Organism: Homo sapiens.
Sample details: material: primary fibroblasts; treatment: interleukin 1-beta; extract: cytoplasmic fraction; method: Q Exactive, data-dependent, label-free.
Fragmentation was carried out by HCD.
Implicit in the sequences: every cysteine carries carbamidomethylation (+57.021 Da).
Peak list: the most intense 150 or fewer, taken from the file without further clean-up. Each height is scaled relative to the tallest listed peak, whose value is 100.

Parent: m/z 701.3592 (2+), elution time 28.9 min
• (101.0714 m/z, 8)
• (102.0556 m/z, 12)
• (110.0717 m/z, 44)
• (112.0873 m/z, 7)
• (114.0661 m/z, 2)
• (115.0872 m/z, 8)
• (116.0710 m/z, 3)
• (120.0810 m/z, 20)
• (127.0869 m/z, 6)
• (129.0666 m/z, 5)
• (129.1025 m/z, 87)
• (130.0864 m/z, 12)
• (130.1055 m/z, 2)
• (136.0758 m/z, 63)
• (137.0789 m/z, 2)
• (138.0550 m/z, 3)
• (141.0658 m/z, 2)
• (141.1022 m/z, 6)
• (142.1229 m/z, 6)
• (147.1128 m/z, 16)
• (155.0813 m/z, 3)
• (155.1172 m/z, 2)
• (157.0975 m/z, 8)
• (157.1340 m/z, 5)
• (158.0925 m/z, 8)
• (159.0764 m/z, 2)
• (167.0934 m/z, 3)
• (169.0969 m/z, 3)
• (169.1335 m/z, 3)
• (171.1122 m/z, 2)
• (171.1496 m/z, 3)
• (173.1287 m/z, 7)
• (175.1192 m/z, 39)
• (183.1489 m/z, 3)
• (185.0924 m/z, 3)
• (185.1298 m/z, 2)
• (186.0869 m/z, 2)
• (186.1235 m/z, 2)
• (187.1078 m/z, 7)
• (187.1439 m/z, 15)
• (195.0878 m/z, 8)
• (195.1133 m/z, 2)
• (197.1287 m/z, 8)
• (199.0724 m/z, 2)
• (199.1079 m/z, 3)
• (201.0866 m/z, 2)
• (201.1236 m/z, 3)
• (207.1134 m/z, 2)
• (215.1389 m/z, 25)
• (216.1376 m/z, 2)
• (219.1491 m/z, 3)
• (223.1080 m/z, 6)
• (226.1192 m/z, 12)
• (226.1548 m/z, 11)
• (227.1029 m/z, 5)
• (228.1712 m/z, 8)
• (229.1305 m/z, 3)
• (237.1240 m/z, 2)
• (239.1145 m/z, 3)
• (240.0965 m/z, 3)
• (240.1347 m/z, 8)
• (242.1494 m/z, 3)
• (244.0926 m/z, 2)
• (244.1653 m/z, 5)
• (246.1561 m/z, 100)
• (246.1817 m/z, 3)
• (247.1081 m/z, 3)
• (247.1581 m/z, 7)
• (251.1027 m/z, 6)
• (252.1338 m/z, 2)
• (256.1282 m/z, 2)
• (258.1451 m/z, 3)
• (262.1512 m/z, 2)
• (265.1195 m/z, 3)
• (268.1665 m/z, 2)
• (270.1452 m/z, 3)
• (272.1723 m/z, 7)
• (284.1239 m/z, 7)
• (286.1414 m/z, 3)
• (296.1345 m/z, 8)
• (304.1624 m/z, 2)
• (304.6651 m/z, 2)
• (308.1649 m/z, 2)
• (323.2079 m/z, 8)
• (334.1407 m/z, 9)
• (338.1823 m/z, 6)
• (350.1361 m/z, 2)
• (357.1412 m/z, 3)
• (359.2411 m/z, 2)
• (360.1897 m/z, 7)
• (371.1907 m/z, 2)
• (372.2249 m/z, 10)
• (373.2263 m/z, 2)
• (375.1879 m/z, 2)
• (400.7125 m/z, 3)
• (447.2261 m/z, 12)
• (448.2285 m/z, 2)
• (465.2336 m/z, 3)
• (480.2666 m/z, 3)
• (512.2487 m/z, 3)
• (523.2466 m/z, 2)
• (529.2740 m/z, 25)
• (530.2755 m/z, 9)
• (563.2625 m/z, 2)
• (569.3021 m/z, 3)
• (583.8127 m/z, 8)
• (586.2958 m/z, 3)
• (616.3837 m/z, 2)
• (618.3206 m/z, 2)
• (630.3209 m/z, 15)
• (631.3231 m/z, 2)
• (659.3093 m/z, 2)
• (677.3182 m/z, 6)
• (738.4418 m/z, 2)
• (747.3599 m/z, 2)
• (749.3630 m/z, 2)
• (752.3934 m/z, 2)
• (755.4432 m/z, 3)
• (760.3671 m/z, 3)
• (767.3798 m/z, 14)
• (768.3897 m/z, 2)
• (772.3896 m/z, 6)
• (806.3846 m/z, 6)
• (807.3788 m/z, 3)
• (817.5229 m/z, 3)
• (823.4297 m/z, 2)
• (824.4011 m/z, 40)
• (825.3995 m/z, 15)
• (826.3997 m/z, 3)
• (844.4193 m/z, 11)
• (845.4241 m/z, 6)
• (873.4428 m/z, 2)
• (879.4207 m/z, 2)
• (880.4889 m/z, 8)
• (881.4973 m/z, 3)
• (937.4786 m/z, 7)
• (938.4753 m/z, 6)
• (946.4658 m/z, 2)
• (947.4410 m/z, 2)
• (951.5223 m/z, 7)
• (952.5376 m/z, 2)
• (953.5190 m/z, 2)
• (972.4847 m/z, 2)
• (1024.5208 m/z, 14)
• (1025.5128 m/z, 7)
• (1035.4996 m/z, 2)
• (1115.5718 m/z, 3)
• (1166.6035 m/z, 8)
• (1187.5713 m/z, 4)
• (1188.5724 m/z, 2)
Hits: {"LTYSIGHTPADAR": "99%"}
Error: -0.7 ppm | Matched intensity: 55% | Protein: NAD(P)H dehydrogenase [quinone] 1 (NQO1, P15559) | Neutral mass: 1400.704 Da
Fragment assignments: 175.1192: y1; 246.1561: y2; 529.2740: y5; 630.3209: y6; 767.3798: y7; 824.4011: y8; 937.4786: y9; 1024.5208: y10; 1187.5713: y11; 215.1389: b2; 465.2336: b4; 873.4428: b8; 158.0925: y1-NH3; 229.1305: y2-NH3; 512.2487: y5-NH3; 749.3630: y7-H2O; 375.1879: y7-H2O++; 806.3846: y8-H2O; 197.1287: b2-H2O; 360.1897: b3-H2O; 447.2261: b4-H2O; 187.1439: a2; 141.1022: internal-PA-CO; 167.0934: internal-GH-CO; 169.0969: internal-PA; 171.1122: internal-IG; 173.1287: internal-SI-CO; 195.0878: internal-GH; 199.1079: internal-TP; 201.1236: internal-SI; 223.1080: internal-YS-CO; 237.1240: internal-TY-CO; 239.1145: internal-HT; 240.1347: internal-SIG-H2O; 247.1081: internal-TY-H2O; 251.1027: internal-YS; 252.1338: internal-TPA-H2O; 258.1451: internal-SIG; 265.1195: internal-TY; 270.1452: internal-TPA; 284.1239: internal-PAD; 296.1345: internal-GHT; 110.0717: imm(H); 112.0873: imm(R-NH3); 136.0758: imm(Y); 137.0789: imm(Y) isotope; 247.1581: y2 isotope; 448.2285: b4-H2O isotope; 530.2755: y5 isotope; 631.3231: y6 isotope; 768.3897: y7 isotope; 825.3995: y8 isotope; 826.3997: y8 2nd isotope; 938.4753: y9 isotope; 1188.5724: y11 isotope